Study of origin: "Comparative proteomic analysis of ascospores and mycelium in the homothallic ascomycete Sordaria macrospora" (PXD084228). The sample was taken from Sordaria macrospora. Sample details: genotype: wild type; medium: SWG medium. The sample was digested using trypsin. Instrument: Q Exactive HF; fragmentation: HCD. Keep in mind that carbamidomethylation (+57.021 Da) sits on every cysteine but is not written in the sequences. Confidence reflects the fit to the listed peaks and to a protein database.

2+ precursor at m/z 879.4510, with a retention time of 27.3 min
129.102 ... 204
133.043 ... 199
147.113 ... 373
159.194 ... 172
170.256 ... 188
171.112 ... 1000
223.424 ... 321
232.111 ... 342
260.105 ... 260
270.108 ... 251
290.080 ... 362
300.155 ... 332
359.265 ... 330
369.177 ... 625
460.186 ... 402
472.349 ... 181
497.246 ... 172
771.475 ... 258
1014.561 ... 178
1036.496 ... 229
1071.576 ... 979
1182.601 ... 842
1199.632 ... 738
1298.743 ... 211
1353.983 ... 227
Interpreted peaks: {"129.102": "y1-H2O", "133.043": "immonium C(cam)", "147.113": "y1", "171.112": "b2", "232.111": "CV-CO internal", "260.105": "CV internal", "290.080": "EC internal", "300.155": "b3", "359.265": "y3", "460.186": "b4", "472.349": "y4", "771.475": "y7", "1014.561": "y9", "1071.576": "y10", "1182.601": "y11-NH3", "1199.632": "y11"}
Top candidate: VAECVQGNEGQNILVK
Certainty: firm, 99%
Next best: n/a
Theoretical neutral mass: 1756.8778 Da
Precursor mass error: +5.5 ppm
Intensity explained: 74%
Bonds covered: 10 of 15
Taxon: Sordaria macrospora